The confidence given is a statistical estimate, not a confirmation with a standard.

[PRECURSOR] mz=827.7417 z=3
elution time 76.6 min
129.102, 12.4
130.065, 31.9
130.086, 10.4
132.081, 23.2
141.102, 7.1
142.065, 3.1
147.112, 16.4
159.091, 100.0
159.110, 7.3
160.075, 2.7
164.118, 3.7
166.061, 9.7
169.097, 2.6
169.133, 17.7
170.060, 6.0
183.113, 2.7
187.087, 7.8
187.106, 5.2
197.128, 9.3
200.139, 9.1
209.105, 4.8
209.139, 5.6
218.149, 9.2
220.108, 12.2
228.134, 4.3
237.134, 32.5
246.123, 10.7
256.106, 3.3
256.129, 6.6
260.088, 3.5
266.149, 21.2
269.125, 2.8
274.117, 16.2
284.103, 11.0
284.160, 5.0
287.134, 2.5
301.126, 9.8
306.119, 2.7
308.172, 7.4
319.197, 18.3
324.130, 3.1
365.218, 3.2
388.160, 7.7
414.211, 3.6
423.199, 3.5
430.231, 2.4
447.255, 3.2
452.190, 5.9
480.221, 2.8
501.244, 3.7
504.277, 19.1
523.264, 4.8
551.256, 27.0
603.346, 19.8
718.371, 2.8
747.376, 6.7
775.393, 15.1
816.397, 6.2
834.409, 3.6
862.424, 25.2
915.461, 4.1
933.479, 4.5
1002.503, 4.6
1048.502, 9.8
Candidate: VHADGAPVSVSWNLWSGDVGQTAK, 0.99
Precursor error: -2.1 ppm
Bond coverage: 18 of 23
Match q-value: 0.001
Neutral mass: 2480.203 Da
Ions assigned:
  147.11 y1
  218.15 y2
  319.20 y3
  447.26 y4
  504.28 y5
  603.35 y6
  718.37 y7
  775.39 y8
  862.42 y9
  1048.50 y10
  237.13 b2
  308.17 b3
  423.20 b4
  480.22 b5
  551.26 b6
  747.38 b8
  834.41 b9
  933.48 b10
  129.10 y1-H2O
  130.09 y1-NH3
  200.14 y2-H2O
  430.23 y4-NH3
  816.40 b9-H2O
  915.46 b10-H2O
  1002.50 b11-H2O
  209.14 a2
  523.26 a6
  141.10 internal AP-CO
  169.10 internal AP
  169.13 internal PV-CO
  187.11 internal VS
  197.13 internal PV
  209.11 internal HA
  228.13 internal NL
  246.12 internal SW-CO
  256.11 internal SW-H2O
  260.09 internal SGD
  266.15 internal PVS-H2O
  269.13 internal GQT-H2O
  274.12 internal SW
  284.16 internal PVS
  287.13 internal GQT
  301.13 internal WN
  324.13 internal HAD
  388.16 internal SWN
  414.21 internal WNL
  501.24 internal SWNL
  159.09 W immonium

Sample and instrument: The study's record names Aeromonas bestiarum and Aeromonas rivuli. Sample details: strain: DSM 13956; material: culture supernatant (secretome); medium: M9 minimal medium with amorphous chitin 0.5 g/L. Enzymatic digestion was performed using trypsin. Setup: Q Exactive HF, HCD.